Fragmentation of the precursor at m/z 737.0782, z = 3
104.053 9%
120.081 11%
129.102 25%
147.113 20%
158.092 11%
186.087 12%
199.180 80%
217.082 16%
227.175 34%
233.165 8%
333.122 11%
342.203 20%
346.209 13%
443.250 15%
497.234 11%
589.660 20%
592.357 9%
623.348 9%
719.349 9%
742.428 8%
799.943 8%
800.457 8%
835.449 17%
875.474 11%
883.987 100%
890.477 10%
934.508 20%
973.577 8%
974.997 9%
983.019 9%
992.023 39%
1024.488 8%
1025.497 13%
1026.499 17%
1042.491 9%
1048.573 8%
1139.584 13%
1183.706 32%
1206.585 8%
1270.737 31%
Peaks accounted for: [(147.113, "y1 +K"), (346.209, "y3 +AQ"), (973.577, "y9"), (1183.706, "y11 +PL"), (592.357, "y11^2"), (1270.737, "y12 +S"), (742.428, "y14^2 +NV"), (799.943, "y15^2 +D"), (883.987, "y17^2 +PA"), (934.508, "y18^2 +T"), (992.023, "y19^2 +D"), (1048.573, "y20^2 +L"), (227.175, "b2 +LL"), (342.203, "b3 +D"), (443.250, "b4 +T"), (129.102, "y1-H2O"), (875.474, "y17-NH3^2"), (983.019, "y19-H2O^2"), (199.180, "a2"), (217.082, "DT internal"), (497.234, "PADNV internal")]
Best match: LLDTPADNVSPLTGKELVAQK, 0.90
Mods: none
Elemental formula: C97H165N25O33
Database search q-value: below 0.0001
Measured neutral mass: 2208.213 Da
Residues whose order the peaks leave open: P5-A6, N8-V9, P11-L12, T13-V18, A19-Q20

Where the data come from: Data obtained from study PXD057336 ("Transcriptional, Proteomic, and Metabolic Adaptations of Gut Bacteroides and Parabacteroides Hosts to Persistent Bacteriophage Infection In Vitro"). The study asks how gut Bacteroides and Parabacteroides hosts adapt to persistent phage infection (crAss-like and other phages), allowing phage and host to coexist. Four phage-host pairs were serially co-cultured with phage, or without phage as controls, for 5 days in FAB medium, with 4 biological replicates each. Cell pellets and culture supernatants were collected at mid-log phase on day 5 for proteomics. For digestion, trypsin was used. The spectra come from Orbitrap Exploris 480, and fragmentation was by HCD.